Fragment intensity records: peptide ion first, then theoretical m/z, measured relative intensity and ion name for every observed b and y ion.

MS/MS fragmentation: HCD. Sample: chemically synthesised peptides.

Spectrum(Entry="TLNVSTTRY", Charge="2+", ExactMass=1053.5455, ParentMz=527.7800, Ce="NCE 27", mz=[182.081, 215.139, 329.182, 338.182, 363.693, 420.714, 428.250, 437.243, 439.230, 477.256, 515.282, 540.278, 627.310, 726.378, 840.421, 873.479, 953.505], rel=[1, 28, 21, 1, 1, 2, 5, 1, 4, 1, 1, 13, 71, 27, 100, 1, 1], label=["y1", "b2", "b3", "y2", "y6^2+", "y7^2+", "b4", "b8^2+", "y3", "y8^2+", "b5", "y4", "y5", "y6", "y7", "b8", "y8"])

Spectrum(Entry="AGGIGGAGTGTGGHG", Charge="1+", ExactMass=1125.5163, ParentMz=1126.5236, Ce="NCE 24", mz=[428.189, 485.210, 586.258, 643.279, 714.317, 771.338, 800.390, 828.359, 914.433, 998.465, 1051.492], rel=[15, 46, 24, 63, 17, 28, 14, 75, 17, 44, 100], label=["y5", "y6", "y7", "y8", "y9", "y10", "b11", "y11", "b13", "y13", "b14"])

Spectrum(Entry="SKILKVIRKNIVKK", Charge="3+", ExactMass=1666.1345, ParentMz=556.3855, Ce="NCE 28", mz=[147.113, 216.134, 275.208, 329.218, 442.302, 549.380, 613.427, 647.440, 669.969, 696.974, 726.511, 761.022], rel=[58, 34, 16, 20, 6, 10, 18, 6, 63, 27, 100, 33], label=["y1", "b2", "y2", "b3", "b4", "y9^2+", "y10^2+", "b11^2+", "y11^2+", "b12^2+", "y12^2+", "b13^2+"])

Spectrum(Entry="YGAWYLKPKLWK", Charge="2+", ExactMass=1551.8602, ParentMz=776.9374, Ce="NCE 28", mz=[147.113, 221.092, 292.129, 333.192, 446.276, 478.208, 538.337, 574.371, 610.845, 631.376, 641.272, 666.895, 671.424, 695.406, 703.885, 754.356, 799.519, 882.451, 912.603, 1075.666, 1107.599, 1220.683, 1261.746, 1332.783, 1406.762], rel=[30, 33, 43, 53, 19, 47, 12, 5, 4, 67, 34, 40, 100, 39, 23, 35, 66, 14, 70, 84, 9, 25, 15, 3, 16], label=["y1", "b2", "b3", "y2", "y3", "b4", "y8^2+", "y4", "b10^2+", "y9^2+", "b5", "y10^2+", "y5", "y11^2+", "b11^2+", "b6", "y6", "b7", "y7", "y8", "b9", "b10", "y9", "y10", "b11"])

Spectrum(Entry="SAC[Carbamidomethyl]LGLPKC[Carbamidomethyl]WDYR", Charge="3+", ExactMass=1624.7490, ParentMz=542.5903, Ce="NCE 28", mz=[159.076, 175.119, 319.107, 338.182, 432.191, 453.209, 464.211, 512.737, 569.279, 597.790, 602.297, 639.289, 654.332, 734.347, 769.866, 799.319, 1024.467], rel=[29, 13, 27, 75, 3, 5, 3, 95, 5, 85, 3, 9, 66, 100, 11, 22, 37], label=["b2", "y1", "b3", "y2", "b4", "y3", "y6^2+", "y7^2+", "y8^2+", "y9^2+", "b6", "y4", "y10^2+", "y11^2+", "y12^2+", "y5", "y7"])